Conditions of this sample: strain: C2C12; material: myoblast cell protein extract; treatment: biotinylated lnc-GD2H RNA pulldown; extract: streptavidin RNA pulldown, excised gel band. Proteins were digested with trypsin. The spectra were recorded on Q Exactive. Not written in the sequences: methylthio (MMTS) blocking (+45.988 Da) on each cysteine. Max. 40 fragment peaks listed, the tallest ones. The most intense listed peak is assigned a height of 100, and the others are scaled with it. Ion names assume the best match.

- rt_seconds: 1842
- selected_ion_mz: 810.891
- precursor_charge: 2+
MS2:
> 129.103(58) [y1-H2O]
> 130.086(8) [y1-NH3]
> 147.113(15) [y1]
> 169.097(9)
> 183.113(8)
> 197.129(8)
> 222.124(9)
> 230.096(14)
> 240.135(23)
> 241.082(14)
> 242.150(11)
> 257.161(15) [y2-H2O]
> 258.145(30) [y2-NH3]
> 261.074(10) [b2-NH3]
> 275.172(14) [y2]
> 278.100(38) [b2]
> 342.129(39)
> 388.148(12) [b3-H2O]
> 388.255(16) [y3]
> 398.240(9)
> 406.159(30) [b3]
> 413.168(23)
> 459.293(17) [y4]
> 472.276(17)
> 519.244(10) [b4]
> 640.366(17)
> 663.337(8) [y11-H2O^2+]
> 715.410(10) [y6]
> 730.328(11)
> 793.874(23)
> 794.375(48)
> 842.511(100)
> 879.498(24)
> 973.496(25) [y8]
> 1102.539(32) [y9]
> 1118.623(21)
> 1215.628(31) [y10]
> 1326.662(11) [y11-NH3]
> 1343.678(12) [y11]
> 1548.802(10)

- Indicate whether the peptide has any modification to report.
  None.

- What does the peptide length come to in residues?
  Peptide length = 13 residues.

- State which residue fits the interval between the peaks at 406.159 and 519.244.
  A difference of 113.085 is observed; it matches leucine or isoleucine (L/I), residue mass 113.084.

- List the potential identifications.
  {"CKQLEEEQQALQK": "secure, 99%"}

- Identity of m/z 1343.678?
  For m/z 1343.678, the assignment is y11: the last 11 residues (QLEEEQQALQK), charge 1+.